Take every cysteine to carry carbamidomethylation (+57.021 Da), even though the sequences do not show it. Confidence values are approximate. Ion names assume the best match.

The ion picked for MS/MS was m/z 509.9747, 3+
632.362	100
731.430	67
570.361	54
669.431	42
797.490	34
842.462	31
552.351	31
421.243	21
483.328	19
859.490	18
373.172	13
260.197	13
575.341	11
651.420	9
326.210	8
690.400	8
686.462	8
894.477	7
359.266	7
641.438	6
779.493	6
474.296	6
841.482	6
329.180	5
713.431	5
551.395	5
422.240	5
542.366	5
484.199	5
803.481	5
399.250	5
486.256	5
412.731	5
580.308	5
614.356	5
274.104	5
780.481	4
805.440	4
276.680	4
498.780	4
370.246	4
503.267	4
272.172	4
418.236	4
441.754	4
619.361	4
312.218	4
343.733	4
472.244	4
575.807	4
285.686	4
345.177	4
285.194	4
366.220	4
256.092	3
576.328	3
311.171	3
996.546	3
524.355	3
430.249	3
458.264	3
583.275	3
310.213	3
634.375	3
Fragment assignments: y(2)+ = 260.20; y(3)+ = 359.27; y(4)+ = 474.30; y(5)+ = 575.34; y(6)+ = 632.36; y(7)+ = 731.43; y(7)++ = 366.22; y(8)+ = 859.49; y(8)++ = 430.25; b(4)+ = 370.25; b(5)+ = 483.33; b(6)+ = 570.36; b(6)++ = 285.69; b(7)+ = 669.43; b(8)+ = 797.49; b(8)++ = 399.25; y(6)-H2O+ = 614.36; y(8)-H2O+ = 841.48; y(8)-NH3+ = 842.46; y(8)-H2O++ = 421.24; b(6)-H2O+ = 552.35; b(6)-H2O++ = 276.68; b(7)-H2O+ = 651.42; b(7)-H2O++ = 326.21; b(12)-H2O++ = 576.33; a(6)+ = 542.37; a(7)+ = 641.44; internal GTD-H2O = 256.09; internal GTD = 274.10; internal AGLS = 329.18; internal VGTD = 373.17
Sequence: KLAGLSVQVGTDVLK
Conf.: 99%
Close rivals: none
Modified residues: none | Elemental formula: C68H122N18O21 | Error: -0.6 ppm | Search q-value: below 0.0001 | Source protein: ABC1 domain protein (MXAN_0725, Q1DED0) | Protein positions: 20-34 | Organism: Myxococcus xanthus | Observed mass: 1526.902 Da | Order not fixed by the main ion series: K1-G4, L14-K15

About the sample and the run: Sample origin: Myxococcus xanthus DK 1622. Conditions of this sample: strain: DK1622 background; material: cells. Cleaved with trypsin. How were the spectra acquired? On Orbitrap Exploris 480, using HCD.